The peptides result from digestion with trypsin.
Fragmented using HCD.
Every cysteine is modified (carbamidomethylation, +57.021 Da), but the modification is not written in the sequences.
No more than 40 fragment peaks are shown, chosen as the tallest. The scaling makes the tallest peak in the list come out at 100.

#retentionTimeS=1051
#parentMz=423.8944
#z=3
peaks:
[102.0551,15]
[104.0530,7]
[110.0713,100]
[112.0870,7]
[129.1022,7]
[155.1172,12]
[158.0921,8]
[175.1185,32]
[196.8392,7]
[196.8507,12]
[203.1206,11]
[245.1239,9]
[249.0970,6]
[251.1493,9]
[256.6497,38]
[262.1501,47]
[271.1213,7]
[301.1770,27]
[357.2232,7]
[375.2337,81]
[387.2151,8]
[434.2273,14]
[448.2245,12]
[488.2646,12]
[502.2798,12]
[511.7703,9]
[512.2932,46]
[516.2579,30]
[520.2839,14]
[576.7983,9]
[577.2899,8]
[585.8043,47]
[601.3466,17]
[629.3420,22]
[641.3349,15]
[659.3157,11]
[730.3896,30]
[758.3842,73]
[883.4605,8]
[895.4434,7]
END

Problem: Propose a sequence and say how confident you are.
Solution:
- VMREIEHLSR	confident

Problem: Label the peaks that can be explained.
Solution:
110.0713  imm H
375.2337  y3
758.3842  b6
585.8043  y9 2+
262.1501  y2
512.2932  y4
256.6497  y4 2+
175.1185  y1
730.3896  a6
516.2579  b4
629.3420  b5
601.3466  a5
641.3349  y5
102.0551  imm E
520.2839  y8 2+
448.2245  b7 2+
488.2646  a4
203.1206  a2
251.1493  int. HL
576.7983  y9-H2O 2+
511.7703  y8-NH3 2+
245.1239  y2-NH3
387.2151  b3
883.4605  y7
577.2899  y9-NH3 2+
158.0921  y1-NH3
357.2232  y3-H2O
895.4434  b7
104.0530  imm M
112.0870  imm R-NH3

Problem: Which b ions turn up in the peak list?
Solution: b3, b4, b5, b6 and b7.